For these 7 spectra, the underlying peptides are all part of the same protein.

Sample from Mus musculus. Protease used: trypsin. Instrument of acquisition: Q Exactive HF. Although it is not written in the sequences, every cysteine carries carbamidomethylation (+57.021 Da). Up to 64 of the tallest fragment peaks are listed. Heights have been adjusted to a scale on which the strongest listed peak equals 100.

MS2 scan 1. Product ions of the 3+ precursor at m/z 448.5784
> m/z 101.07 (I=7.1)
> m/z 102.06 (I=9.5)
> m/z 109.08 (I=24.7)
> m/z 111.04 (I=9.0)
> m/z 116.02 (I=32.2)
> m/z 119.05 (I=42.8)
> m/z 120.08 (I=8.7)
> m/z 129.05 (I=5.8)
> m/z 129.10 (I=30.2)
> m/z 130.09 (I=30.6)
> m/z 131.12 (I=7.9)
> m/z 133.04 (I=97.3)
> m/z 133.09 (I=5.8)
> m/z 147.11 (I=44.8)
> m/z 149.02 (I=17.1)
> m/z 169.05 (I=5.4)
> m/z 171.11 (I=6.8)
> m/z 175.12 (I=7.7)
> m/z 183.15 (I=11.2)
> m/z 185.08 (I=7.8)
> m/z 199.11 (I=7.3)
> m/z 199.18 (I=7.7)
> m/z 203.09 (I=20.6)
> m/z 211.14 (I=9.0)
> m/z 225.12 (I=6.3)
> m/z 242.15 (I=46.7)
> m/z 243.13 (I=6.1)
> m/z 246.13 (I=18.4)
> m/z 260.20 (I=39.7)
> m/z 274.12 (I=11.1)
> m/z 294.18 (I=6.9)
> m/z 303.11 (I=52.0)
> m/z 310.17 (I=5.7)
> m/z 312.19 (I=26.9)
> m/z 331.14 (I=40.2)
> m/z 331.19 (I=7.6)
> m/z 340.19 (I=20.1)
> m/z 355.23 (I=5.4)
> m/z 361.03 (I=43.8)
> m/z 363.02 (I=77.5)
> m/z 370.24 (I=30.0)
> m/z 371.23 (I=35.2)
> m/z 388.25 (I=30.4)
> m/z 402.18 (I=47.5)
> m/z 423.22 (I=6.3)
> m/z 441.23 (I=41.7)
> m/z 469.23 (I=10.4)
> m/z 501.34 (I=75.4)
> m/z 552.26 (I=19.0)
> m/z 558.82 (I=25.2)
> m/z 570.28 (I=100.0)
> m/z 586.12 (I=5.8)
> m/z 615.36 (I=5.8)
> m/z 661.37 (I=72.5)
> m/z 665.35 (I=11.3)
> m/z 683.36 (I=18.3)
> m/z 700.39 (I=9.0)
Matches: {"TPLEELCLQIK": "98%"}
Peak labels: 570.28 b5, 133.04 C(cam) immonium, 501.34 y4, 661.37 y5, 402.18 int(CLQ), 242.15 int(LQ), 147.11 y1, 441.23 b4, 260.20 y2, 371.23 y3-NH3, 130.09 y1-NH3, 388.25 y3, 129.10 y1-H2O, 370.24 y3-H2O, 312.19 b3, 340.19 int(PLE), 552.26 b5-H2O, 246.13 int(LC-CO), 683.36 b6, 665.35 b6-H2O, 183.15 int(PL-CO), 274.12 int(LC), 469.23 int(PLEE), 102.06 E immonium, 211.14 int(PL), 331.19 y5++, 199.11 b2, 101.07 Q immonium, 294.18 b3-H2O, 171.11 a2, 225.12 int(LE-H2O), 423.22 b4-H2O, 243.13 int(LE), 355.23 int(LQI)

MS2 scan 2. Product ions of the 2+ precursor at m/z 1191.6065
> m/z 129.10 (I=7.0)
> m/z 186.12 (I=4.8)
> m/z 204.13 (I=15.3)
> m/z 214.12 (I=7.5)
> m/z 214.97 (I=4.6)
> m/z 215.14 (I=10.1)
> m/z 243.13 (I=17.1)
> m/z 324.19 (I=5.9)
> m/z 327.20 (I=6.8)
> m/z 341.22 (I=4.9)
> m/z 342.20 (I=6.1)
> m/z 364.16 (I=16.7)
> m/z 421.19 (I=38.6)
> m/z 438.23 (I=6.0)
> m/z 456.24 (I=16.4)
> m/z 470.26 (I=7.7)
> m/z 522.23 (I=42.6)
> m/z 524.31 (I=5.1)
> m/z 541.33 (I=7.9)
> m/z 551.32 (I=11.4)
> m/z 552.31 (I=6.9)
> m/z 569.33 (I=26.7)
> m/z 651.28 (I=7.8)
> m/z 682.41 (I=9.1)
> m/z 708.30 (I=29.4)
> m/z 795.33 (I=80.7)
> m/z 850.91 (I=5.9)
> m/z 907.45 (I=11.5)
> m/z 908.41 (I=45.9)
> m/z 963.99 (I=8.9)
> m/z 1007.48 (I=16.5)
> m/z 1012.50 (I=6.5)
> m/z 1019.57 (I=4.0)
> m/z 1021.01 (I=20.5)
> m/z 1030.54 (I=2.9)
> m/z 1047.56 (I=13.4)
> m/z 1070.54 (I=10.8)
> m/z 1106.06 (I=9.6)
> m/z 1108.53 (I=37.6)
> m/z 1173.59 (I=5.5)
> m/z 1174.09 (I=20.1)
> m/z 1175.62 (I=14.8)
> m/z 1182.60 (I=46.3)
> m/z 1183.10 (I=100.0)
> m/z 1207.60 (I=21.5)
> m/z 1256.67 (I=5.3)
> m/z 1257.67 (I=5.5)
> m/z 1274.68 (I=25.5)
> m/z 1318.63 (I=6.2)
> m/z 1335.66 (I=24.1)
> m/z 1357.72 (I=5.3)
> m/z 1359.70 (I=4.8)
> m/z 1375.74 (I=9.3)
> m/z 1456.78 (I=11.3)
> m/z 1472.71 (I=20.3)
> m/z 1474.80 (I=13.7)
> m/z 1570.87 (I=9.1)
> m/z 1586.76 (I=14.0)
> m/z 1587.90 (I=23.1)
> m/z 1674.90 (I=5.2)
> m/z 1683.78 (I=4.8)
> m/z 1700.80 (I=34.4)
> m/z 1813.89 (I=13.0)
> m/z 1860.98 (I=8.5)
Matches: {"ELVNLINNHQVTVISGETGCGK": "99%"}
Peak labels: 1183.10 precursor-NH3++, 795.33 y8, 1182.60 precursor-H2O++, 908.41 y9, 522.23 y5, 421.19 y4, 1108.53 y11, 1700.80 y16, 708.30 y7, 569.33 b5, 1274.68 b11, 1335.66 y13, 1207.60 y12, 1021.01 y19++, 1472.71 y14, 243.13 b2, 364.16 y3, 1007.48 y10, 456.24 b4, 204.13 y2, 1175.62 b10, 1586.76 y15, 1474.80 b13, 1047.56 b9, 1813.89 y17, 907.45 y17++, 551.32 b5-H2O, 1456.78 b13-H2O, 1070.54 y20++, 215.14 a2, 1375.74 b12, 682.41 b6, 963.99 y18++, 1860.98 b17, 541.33 a5, 651.28 y6, 214.12 int(VN), 129.10 y1-H2O, 552.31 b5-NH3, 327.20 int(LVN), 1012.50 y19-NH3++, 1318.63 y13-NH3, 342.20 b3, 438.23 b4-H2O, 850.91 y16++, 324.19 b3-H2O, 1257.67 b11-NH3, 1357.72 b12-H2O, 1256.67 b11-H2O, 1674.90 b15, 341.22 int(NLI), 186.12 y2-H2O, 1683.78 y16-NH3, 1019.57 a9, 1030.54 b9-NH3

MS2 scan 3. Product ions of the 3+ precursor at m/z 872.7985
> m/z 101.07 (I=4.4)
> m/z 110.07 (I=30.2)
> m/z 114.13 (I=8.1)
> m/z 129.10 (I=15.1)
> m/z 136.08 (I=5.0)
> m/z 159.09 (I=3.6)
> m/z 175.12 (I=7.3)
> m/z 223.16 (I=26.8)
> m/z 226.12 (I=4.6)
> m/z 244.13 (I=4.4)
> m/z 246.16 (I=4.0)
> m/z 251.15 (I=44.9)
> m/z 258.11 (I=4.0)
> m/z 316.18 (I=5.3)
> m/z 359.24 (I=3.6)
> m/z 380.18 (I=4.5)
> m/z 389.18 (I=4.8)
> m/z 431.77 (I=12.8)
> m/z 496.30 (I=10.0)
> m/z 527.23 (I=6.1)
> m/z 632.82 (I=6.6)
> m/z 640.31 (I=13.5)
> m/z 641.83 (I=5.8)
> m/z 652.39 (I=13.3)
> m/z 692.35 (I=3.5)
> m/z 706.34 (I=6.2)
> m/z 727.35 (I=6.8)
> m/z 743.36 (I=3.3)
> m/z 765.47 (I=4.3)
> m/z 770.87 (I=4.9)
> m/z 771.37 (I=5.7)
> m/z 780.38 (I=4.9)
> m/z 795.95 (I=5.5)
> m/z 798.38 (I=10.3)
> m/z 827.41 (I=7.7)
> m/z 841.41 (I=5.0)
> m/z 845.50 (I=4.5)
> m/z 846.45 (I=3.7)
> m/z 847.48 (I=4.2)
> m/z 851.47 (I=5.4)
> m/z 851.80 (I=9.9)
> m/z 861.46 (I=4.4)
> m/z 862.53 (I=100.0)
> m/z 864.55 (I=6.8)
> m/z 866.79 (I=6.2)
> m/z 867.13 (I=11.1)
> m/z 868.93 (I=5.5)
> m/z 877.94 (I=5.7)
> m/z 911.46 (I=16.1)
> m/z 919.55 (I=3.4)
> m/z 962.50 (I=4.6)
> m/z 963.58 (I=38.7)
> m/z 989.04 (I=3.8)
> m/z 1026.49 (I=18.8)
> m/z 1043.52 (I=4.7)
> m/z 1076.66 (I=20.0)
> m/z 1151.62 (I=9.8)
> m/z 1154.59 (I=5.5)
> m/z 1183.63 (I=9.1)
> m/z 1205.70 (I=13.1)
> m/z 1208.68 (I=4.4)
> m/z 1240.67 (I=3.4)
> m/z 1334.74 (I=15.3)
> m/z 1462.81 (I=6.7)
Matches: {"HLM(ox)ELSALDKQEELTPLGVHLAR": "99%"}
Peak labels: 862.53 y8, 251.15 b2, 963.58 y9, 110.07 H immonium, 223.16 a2, 1076.66 y10, 1026.49 b9, 911.46 b8, 1334.74 y12, 640.31 b5, 652.39 y6, 1205.70 y11, 431.77 y8++, 867.13 precursor-NH3+++, 798.38 b7, 496.30 y4, 1151.62 y21-CH4SO++, 1183.63 y21++, 827.41 b14++, 175.12 y1, 727.35 b6, 1462.81 y13, 632.82 b11-H2O++, 866.79 precursor-H2O+++, 706.34 b12++, 527.23 b4, 641.83 b11++, 771.37 b13++ isotope, 877.94 b15++, 868.93 b15-H2O++, 795.95 y14++, 1154.59 b10, 780.38 b7-H2O, 770.87 b13++, 962.50 b9-CH4SO, 845.50 y8-NH3, 380.18 b3-H2O, 101.07 Q immonium, 244.13 int(DK), 765.47 y7, 258.11 int(QE), 246.16 y2, 989.04 y18++, 359.24 y3

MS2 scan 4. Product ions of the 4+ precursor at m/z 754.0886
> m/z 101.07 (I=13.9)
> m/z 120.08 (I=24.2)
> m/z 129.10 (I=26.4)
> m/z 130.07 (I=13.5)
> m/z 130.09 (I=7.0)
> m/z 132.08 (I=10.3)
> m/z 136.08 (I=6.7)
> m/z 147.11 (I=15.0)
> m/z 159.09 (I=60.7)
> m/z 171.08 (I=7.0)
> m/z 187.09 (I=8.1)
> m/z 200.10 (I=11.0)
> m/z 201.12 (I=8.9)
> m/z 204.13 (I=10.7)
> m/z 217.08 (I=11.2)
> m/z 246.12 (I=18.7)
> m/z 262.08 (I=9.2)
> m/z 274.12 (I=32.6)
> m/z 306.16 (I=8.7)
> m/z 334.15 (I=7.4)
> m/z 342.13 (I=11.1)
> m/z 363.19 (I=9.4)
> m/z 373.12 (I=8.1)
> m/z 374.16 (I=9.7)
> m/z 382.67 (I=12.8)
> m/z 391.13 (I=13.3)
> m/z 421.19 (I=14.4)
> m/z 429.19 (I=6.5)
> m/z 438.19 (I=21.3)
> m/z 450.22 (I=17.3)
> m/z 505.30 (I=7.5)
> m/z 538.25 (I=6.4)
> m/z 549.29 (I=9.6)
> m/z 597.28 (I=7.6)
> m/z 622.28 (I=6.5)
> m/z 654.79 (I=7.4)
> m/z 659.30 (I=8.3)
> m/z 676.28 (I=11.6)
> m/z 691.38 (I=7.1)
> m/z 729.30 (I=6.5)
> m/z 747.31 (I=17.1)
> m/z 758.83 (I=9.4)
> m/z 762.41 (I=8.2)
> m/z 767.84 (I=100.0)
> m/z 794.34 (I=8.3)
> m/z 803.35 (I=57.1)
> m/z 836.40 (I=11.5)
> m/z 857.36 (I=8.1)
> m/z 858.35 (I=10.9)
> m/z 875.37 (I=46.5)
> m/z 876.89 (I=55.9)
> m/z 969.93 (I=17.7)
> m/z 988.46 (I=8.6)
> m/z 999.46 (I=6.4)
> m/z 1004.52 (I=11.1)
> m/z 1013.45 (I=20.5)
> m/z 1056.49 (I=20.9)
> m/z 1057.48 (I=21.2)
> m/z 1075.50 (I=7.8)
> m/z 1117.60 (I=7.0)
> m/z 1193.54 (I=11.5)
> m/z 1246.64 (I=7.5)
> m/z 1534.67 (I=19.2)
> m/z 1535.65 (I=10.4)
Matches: {"TDKDSEAQISWFAPEDHGYGTEVSSEK": "99%"}
Peak labels: 767.84 y14++, 159.09 W immonium, 803.35 y15++, 876.89 y16++, 875.37 b8, 274.12 b5++, 129.10 y1-H2O, 120.08 F immonium, 438.19 b8++, 1057.48 b10-H2O, 1056.49 y10, 1013.45 y18++, 1534.67 y14, 969.93 y17++, 450.22 y4, 747.31 b7, 147.11 y1, 421.19 int(SWF), 101.07 Q immonium, 676.28 b6, 836.40 y8, 1193.54 y11, 217.08 b2, 342.13 int(PED), 200.10 int(AQ), 858.35 b8-NH3, 374.16 b7++, 549.29 y5, 363.19 y3, 758.83 y14-H2O++, 201.12 int(IS), 306.16 int(WF-CO), 988.46 b9, 794.34 y15-H2O++, 857.36 b8-H2O, 1075.50 b10, 597.28 y11++, 334.15 int(WF), 654.79 y12++, 130.09 y1-NH3, 136.08 Y immonium, 729.30 b7-H2O, 429.19 b8-H2O++, 622.28 b11-H2O++, 999.46 y9, 538.25 b10++
Apparently also in the isolation window: CTELNQAWTSLGK [z=2] - 204.13 y2, 262.08 b2, 391.13 b3, 505.30 y5, 762.41 y7, 1004.52 y9, 1117.60 y10, 1246.64 y11

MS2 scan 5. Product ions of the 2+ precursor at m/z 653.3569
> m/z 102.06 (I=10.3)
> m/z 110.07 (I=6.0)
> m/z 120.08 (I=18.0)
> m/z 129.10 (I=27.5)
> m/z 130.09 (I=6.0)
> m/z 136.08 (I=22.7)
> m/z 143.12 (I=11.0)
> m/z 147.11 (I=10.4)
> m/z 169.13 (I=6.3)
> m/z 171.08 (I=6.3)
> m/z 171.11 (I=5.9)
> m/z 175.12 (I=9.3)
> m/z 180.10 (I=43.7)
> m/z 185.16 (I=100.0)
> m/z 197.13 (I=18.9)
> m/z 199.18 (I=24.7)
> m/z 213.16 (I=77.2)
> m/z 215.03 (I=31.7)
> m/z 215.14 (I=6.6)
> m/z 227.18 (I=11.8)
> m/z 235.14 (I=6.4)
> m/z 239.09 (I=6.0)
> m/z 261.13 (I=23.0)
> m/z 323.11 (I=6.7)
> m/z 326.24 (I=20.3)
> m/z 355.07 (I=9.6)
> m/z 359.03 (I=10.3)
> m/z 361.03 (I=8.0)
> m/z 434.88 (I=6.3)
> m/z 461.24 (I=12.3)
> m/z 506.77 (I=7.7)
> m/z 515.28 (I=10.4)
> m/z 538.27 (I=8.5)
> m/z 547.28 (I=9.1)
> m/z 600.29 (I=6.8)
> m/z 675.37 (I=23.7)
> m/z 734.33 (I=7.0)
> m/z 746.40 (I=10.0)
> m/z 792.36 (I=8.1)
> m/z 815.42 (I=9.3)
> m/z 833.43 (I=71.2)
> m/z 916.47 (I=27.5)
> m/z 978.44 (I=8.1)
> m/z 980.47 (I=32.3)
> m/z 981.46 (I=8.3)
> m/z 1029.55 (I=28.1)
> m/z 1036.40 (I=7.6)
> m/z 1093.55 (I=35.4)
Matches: {"VILM(ox)SATLNAEK": "99%"}
Peak labels: 185.16 a2, 213.16 b2, 833.43 y8, 1093.55 y10, 980.47 y9, 1029.55 y10-CH4SO, 916.47 y9-CH4SO, 129.10 y1-H2O, 199.18 int(IL-CO), 675.37 y6, 261.13 int(LM(ox)), 326.24 b3, 197.13 int(TL-H2O), 461.24 y4, 227.18 int(IL), 147.11 y1, 515.28 y10-CH4SO++, 102.06 E immonium, 746.40 y7, 815.42 y8-H2O, 547.28 y10++, 538.27 y10-H2O++, 215.14 int(TL), 130.09 y1-NH3

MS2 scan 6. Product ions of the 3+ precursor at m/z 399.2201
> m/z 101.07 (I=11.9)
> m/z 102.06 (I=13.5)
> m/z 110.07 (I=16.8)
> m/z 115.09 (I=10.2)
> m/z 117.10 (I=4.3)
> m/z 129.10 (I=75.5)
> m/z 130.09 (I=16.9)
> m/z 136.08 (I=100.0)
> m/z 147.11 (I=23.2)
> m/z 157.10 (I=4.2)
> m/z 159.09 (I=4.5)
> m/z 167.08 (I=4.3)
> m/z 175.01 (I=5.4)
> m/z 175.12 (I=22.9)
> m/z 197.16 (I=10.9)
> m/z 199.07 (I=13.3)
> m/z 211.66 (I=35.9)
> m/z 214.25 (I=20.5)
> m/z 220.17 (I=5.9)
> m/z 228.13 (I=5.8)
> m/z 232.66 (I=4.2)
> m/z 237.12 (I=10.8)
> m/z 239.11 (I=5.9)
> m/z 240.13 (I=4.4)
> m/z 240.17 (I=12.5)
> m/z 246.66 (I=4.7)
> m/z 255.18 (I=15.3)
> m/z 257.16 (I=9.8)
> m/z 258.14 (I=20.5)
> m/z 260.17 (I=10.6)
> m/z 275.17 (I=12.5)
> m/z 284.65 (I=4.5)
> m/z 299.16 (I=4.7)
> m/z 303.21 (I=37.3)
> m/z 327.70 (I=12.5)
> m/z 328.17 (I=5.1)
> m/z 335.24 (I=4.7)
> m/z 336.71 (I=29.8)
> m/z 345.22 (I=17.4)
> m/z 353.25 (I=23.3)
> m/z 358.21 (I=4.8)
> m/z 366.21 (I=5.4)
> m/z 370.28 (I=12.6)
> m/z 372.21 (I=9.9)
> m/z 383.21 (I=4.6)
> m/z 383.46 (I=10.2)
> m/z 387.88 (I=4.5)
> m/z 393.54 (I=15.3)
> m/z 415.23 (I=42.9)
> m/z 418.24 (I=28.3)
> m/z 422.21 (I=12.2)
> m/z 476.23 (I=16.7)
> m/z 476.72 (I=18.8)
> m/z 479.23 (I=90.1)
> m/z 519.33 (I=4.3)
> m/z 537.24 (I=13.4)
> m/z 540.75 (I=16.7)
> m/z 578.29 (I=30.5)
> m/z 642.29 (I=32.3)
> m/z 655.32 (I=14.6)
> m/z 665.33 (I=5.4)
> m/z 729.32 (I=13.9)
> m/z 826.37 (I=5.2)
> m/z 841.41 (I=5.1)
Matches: {"KKLPSYGM(ox)QK": "99%"}
Peak labels: 136.08 Y immonium, 479.23 y4, 129.10 b2++, 415.23 y4-CH4SO, 642.29 y5, 578.29 y5-CH4SO, 353.25 b3-NH3, 147.11 y1, 258.14 y2-NH3, 130.09 y1-NH3, 393.54 precursor-NH3+++, 729.32 y6, 370.28 b3, 240.17 b2-NH3, 275.17 y2, 422.21 y3, 101.07 Q immonium, 257.16 y2-H2O, 665.33 y6-CH4SO, 826.37 y7, 358.21 y3-CH4SO

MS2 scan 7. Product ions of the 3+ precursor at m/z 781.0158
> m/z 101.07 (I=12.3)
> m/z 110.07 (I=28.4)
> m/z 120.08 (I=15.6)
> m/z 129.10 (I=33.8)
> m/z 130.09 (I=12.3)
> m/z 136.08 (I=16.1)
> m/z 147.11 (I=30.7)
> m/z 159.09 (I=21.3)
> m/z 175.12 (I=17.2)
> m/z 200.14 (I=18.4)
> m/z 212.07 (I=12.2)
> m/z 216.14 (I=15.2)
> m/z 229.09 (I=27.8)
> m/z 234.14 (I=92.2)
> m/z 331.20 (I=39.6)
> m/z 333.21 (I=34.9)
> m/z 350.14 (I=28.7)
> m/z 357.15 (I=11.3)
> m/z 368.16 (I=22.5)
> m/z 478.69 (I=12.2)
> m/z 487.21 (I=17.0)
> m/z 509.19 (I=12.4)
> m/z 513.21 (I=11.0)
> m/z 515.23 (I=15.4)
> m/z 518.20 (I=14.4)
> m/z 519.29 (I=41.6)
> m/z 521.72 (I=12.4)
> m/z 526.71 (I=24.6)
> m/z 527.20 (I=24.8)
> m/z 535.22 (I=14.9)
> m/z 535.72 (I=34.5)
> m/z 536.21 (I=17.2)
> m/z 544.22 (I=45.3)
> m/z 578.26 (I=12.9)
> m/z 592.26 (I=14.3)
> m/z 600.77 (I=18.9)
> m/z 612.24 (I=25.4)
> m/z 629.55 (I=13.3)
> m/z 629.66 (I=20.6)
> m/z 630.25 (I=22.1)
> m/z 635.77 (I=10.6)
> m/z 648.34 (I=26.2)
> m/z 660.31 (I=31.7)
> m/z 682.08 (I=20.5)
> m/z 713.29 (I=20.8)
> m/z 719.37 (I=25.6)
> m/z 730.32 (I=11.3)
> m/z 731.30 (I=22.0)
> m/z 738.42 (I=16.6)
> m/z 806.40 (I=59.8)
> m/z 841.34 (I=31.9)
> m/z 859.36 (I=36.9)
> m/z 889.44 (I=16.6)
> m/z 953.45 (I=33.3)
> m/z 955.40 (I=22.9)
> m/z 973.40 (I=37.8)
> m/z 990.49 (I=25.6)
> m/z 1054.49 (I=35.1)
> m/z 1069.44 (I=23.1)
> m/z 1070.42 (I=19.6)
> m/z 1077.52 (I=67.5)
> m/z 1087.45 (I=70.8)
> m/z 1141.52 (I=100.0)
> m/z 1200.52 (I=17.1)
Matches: {"ETHFDTQNNISTM(ox)SAEWVSK": "99%"}
Peak labels: 1141.52 y10, 234.14 y2, 1087.45 b9, 1077.52 y10-CH4SO, 806.40 y7, 544.22 b9++, 519.29 y4, 973.40 b8, 859.36 b7, 1054.49 y9, 333.21 y3, 535.72 b9-NH3++, 129.10 y1-H2O, 953.45 y8, 841.34 b7-H2O, 147.11 y1, 350.14 b3-H2O, 110.07 H immonium, 229.09 int(NN), 648.34 y5, 719.37 y6, 990.49 y9-CH4SO, 612.24 b5-H2O, 1069.44 b9-H2O, 955.40 b8-H2O, 368.16 b3, 630.25 b5, 731.30 b6, 159.09 W immonium, 713.29 b6-H2O, 1070.42 b9-NH3, 600.77 b10++, 1200.52 b10, 487.21 b8++, 889.44 y8-CH4SO, 120.08 F immonium, 515.23 b4, 216.14 y2-H2O, 535.22 b9-H2O++, 592.26 b10-NH3++, 130.09 y1-NH3, 101.07 Q immonium, 478.69 b8-NH3++, 357.15 b6-H2O++, 635.77 b11-NH3++

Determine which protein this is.
ATP-dependent DNA/RNA helicase DHX36 (Dhx36, Q8VHK9).

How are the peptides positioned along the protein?
TDKDSEAQISWFAPEDHGYGTEVSSEK (99-125), KKLPSYGMQK (198-207), ELVNLINNHQVTVISGETGCGK (208-229), VILMSATLNAEK (355-366), ETHFDTQNNISTMSAEWVSK (567-586), TPLEELCLQIK (627-637), HLMELSALDKQEELTPLGVHLAR (666-688).

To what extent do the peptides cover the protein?
The covered part amounts to 125 of 1001 residues (12%).